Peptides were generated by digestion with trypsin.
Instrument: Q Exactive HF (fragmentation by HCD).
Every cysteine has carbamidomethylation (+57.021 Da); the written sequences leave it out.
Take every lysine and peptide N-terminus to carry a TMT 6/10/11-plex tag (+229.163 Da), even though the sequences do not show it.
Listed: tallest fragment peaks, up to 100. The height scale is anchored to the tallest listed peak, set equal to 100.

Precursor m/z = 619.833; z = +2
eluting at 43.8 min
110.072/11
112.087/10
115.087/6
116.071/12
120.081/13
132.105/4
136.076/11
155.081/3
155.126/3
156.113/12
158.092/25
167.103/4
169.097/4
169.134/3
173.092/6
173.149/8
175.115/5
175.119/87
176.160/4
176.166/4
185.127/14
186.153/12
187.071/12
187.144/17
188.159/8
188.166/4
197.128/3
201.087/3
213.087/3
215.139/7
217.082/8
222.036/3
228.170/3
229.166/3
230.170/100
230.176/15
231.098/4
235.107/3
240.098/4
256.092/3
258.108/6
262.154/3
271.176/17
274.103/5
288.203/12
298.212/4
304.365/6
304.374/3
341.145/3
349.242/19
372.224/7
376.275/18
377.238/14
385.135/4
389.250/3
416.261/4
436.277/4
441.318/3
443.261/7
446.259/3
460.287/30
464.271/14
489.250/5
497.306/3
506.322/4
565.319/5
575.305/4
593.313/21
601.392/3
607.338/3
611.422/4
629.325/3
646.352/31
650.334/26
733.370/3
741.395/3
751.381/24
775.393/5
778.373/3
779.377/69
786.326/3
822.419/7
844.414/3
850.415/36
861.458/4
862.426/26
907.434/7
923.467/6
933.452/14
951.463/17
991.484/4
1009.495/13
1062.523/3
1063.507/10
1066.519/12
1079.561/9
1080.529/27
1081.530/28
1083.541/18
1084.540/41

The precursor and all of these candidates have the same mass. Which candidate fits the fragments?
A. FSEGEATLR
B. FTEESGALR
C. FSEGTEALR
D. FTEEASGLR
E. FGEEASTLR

Candidate A, FSEGEATLR.

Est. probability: 99%
Annotation: Imm-R-NH3 at 112.087 | Imm-F at 120.081 | internal AT-H2O at 155.081 | y1-NH3 at 158.092 | internal AT at 173.092 | y1 at 175.119 | internal EG at 187.071 | internal TL-CO at 187.144 | internal TL-H2O at 197.128 | internal EA at 201.087 | internal TL at 215.139 | internal SE at 217.082 | cleaved tag at 230.170 | internal GEA-H2O at 240.098 | internal SEG-H2O at 256.092 | internal GEA at 258.108 | y2-NH3 at 271.176 | internal SEG at 274.103 | y2 at 288.203 | a1 at 349.242 | y3-NH3 at 372.224 | b1 at 377.238 | y3 at 389.250 | a2 at 436.277 | y4-NH3 at 443.261 | b2-H2O at 446.259 | y4 at 460.287 | b2 at 464.271 | a3 at 565.319 | b3-H2O at 575.305 | b3 at 593.313 | y6-NH3 at 629.325 | y6 at 646.352 | b4 at 650.334 | a5 at 751.381 | y7 at 775.393 | b5 at 779.377 | a6 at 822.419 | y8-H2O at 844.414 | b6 at 850.415 | y8 at 862.426 | a7 at 923.467 | b7-H2O at 933.452 | b7 at 951.463